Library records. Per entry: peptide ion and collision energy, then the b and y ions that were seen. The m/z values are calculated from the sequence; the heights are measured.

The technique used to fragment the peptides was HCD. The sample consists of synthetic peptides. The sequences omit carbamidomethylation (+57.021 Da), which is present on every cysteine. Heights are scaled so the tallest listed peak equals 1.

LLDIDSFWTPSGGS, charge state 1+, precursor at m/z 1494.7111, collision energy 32
163.07/0.02 (y2)
220.09/0.02 (y3)
227.18/0.11 (b2)
307.12/0.10 (y4)
342.20/0.41 (b3)
404.18/1.00 (y5)
455.29/0.05 (b4)
505.23/0.39 (y6)
570.31/0.11 (b5)
657.35/0.07 (b6)
804.41/0.07 (b7)
990.49/0.07 (b8)
1091.54/0.18 (b9)

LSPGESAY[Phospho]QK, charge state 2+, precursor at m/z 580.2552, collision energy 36
147.11/0.07 (y1)
201.12/0.08 (b2)
275.17/0.05 (y2)
480.20/1.00 (y8 2+)
518.20/0.13 (y3)
523.71/0.05 (y9 2+)
589.24/0.11 (y4)
676.27/0.30 (y5)
805.31/0.08 (y6)
862.33/0.47 (y7)
959.39/0.16 (y8)

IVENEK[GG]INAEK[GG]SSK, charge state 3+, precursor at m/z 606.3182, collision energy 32
147.11/0.11 (y1)
213.16/0.48 (b2)
234.14/0.15 (y2)
321.18/0.28 (y3)
342.20/0.05 (b3)
563.31/0.25 (y4)
616.83/0.19 (y9 2+)
692.36/0.40 (y5)
738.38/0.24 (y11 2+)
802.90/0.42 (y12 2+)
827.43/0.13 (b6)
852.43/0.28 (y13 2+)
877.44/1.00 (y7)
990.52/0.56 (y8)
1232.66/0.12 (y9)
1361.70/0.05 (y10)

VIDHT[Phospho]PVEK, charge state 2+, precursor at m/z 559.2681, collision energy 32
147.11/0.44 (y1)
213.16/0.26 (b2)
276.16/0.40 (y2)
328.19/0.13 (b3)
375.22/0.04 (y3)
395.68/0.23 (y6 2+)
453.19/0.72 (y7 2+)
465.25/0.12 (b4)
472.28/1.00 (y4)
509.73/0.70 (y8 2+)
646.26/0.23 (b5)
653.29/0.09 (y5)
743.31/0.04 (b6)
790.35/0.25 (y6)
842.38/0.24 (b7)
905.38/0.83 (y7)
971.42/0.20 (b8)
1018.46/0.08 (y8)

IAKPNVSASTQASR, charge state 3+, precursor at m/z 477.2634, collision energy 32
175.12/0.21 (y1)
185.13/0.20 (b2)
262.15/0.13 (y2)
281.65/0.06 (y5 2+)
312.20/0.02 (b6 2+)
313.22/0.02 (b3)
333.19/0.54 (y3)
355.71/0.08 (b7 2+)
391.23/0.02 (b8 2+)
461.25/0.74 (y4)
524.32/0.14 (b5)
559.28/0.23 (y11 2+)
562.29/0.60 (y5)
623.39/0.17 (b6)
649.33/1.00 (y6)
658.85/0.11 (y13 2+)
710.42/0.12 (b7)
720.36/0.71 (y7)
781.46/0.11 (b8)
807.40/0.55 (y8)
868.49/0.03 (b9)
906.46/0.10 (y9)
1020.51/0.06 (y10)
1117.56/0.14 (y11)

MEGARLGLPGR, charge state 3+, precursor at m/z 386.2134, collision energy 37
165.10/0.06 (y3 2+)
175.12/0.65 (y1)
232.14/0.11 (y2)
261.09/0.05 (b2)
329.19/0.71 (y3)
384.75/0.03 (y7 2+)
420.26/0.05 (y8 2+)
442.28/0.12 (y4)
448.77/1.00 (y9 2+)
499.30/0.81 (y5)
513.30/0.70 (y10 2+)
545.25/0.03 (b5)
612.38/0.57 (y6)
715.36/0.03 (b7)

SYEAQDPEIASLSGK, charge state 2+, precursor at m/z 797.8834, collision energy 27
147.11/0.01 (y1)
204.13/0.07 (y2)
251.10/0.64 (b2)
291.17/0.17 (y3)
380.15/0.53 (b3)
404.25/0.07 (y4)
451.18/0.27 (b4)
451.25/0.06 (y9 2+)
491.28/0.18 (y5)
508.77/0.01 (y10 2+)
562.32/0.25 (y6)
572.80/0.03 (y11 2+)
579.24/0.07 (b5)
608.31/0.02 (y12 2+)
672.84/0.04 (y13 2+)
675.40/0.08 (y7)
694.27/0.14 (b6)
754.37/0.01 (y14 2+)
804.45/0.03 (y8)
901.50/1.00 (y9)
1016.53/0.59 (y10)
1033.45/0.03 (b9)
1104.48/0.01 (b10)
1144.58/0.28 (y11)
1215.62/0.32 (y12)
1344.66/0.12 (y13)

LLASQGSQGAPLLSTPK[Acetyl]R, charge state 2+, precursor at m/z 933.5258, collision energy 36
175.12/0.11 (y1)
227.18/0.25 (b2)
298.21/0.08 (b3)
385.24/0.01 (b4)
442.28/0.22 (y3)
543.32/0.11 (y4)
630.36/0.28 (y5)
743.44/0.14 (y6)
856.53/0.04 (y7)
953.58/1.00 (y8)
1024.61/0.15 (y9)
1081.64/0.48 (y10)
1209.69/0.18 (y11)
1296.73/0.15 (y12)
1353.75/0.34 (y13)
1481.81/0.06 (y14)
1568.84/0.07 (y15)
1639.88/0.05 (y16)

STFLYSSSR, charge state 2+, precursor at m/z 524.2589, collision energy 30
175.12/0.02 (y1)
189.09/0.13 (b2)
262.15/0.01 (y2)
300.14/0.01 (y5 2+)
336.16/0.14 (b3)
349.18/0.05 (y3)
430.22/0.02 (y7 2+)
436.22/0.33 (y4)
449.24/0.04 (b4)
599.28/1.00 (y5)
712.36/0.52 (y6)
859.43/0.41 (y7)

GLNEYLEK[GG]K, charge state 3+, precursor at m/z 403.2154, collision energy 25
147.11/0.16 (y1)
171.11/0.39 (b2)
285.16/0.10 (b3)
316.19/0.08 (y4 2+)
389.25/0.38 (y2)
397.72/0.10 (y5 2+)
414.20/0.10 (b4)
462.25/0.10 (y6 2+)
518.29/0.59 (y3)
519.27/0.31 (y7 2+)
577.26/0.08 (b5)
631.38/0.65 (y4)
794.44/1.00 (y5)
923.48/0.09 (y6)

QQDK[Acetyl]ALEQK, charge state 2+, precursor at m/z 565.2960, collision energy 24
147.11/0.27 (y1)
257.12/0.15 (b2)
259.15/0.01 (y4 2+)
275.17/0.45 (y2)
372.15/0.41 (b3)
379.72/0.06 (y6 2+)
404.21/0.65 (y3)
437.24/0.16 (y7 2+)
501.27/0.07 (y8 2+)
517.30/0.63 (y4)
542.26/0.03 (b4)
588.34/1.00 (y5)
613.29/0.04 (b5)
726.38/0.04 (b6)
758.44/0.22 (y6)
855.42/0.06 (b7)
873.47/0.60 (y7)
983.48/0.03 (b8)
1001.53/0.05 (y8)